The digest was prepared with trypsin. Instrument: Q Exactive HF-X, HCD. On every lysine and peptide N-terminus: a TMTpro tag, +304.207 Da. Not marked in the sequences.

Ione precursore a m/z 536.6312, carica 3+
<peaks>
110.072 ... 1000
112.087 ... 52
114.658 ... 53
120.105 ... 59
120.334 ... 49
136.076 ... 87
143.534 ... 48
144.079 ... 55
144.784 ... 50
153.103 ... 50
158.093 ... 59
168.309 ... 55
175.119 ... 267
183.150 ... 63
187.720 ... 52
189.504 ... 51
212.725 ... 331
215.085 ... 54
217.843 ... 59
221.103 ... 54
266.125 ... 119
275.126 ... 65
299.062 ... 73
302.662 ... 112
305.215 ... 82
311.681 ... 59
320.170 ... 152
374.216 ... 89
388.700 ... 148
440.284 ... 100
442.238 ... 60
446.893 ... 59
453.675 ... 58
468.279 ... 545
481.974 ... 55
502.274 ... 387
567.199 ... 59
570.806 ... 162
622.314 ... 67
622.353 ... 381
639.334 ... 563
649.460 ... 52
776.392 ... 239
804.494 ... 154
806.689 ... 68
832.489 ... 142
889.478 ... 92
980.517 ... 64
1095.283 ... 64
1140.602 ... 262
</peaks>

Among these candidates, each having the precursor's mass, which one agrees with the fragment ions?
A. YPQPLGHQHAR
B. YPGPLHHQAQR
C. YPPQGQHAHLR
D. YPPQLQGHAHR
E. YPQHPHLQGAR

The answer is B.

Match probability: 0.99
Peak assignments: 110.07: immonium H; 112.09: immonium R-NH3; 136.08: immonium Y; 158.09: y1-NH3; 175.12: y1; 266.13: HQ internal; 275.13: HH internal; 305.22: cleaved tag; 320.17: y5^2; 374.22: y3; 388.70: y6^2; 440.28: a1; 468.28: b1; 502.27: y4; 570.81: y10^2; 622.35: b3; 639.33: y5; 776.39: y6; 804.49: a5; 832.49: b5; 889.48: y7; 1140.60: y10